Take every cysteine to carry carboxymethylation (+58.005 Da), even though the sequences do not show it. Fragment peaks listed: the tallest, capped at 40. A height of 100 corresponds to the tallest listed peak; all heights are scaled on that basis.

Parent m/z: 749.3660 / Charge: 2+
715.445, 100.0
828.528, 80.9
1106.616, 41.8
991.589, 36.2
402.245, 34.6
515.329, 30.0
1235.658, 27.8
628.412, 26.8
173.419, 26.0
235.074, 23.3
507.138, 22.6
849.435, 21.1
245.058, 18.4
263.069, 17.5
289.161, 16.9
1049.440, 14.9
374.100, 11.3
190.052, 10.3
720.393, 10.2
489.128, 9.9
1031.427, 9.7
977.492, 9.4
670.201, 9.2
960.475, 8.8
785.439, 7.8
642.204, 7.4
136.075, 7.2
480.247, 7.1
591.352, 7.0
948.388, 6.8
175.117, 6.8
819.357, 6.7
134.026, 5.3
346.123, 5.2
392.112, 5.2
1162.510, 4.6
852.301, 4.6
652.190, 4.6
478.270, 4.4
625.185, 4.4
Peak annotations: 175.117 y1 +R | 289.161 y2 +N | 402.245 y3 +L | 515.329 y4 +I | 628.412 y5 +L | 715.445 y6 +S | 828.528 y7 +L | 991.589 y8 +Y | 1106.616 y9 +D | 1235.658 y10 +E | 263.069 b2 +CT | 392.112 b3 +E | 507.138 b4 +D | 670.201 b5 +Y | 245.058 b2-H2O | 374.100 b3-H2O | 489.128 b4-H2O | 652.190 b5-H2O | 852.301 b7-H2O | 134.026 a1 | 235.074 a2 | 642.204 a5 | 346.123 internal TED | 136.075 imm Y
Matches:
  CTEDYLSLILNR [99%]
PTMs: only the fixed ones; Formula: C64H104N16O23S; Precursor error: -0.4 ppm; Matched intensity: 78%; Precursor neutral mass: 1496.717 Da

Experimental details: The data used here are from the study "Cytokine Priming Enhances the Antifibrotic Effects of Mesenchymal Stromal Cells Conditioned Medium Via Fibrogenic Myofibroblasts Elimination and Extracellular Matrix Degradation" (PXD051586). The biological source of the sample is Homo sapiens. Conditions of this sample: strain: adipose-derived mesenchymal stromal cells; material: conditioned medium; treatment: none (resting); extract: proteins retained on 3 kDa filter. The protein sample was treated with trypsin for digestion. Data acquired on Orbitrap Fusion.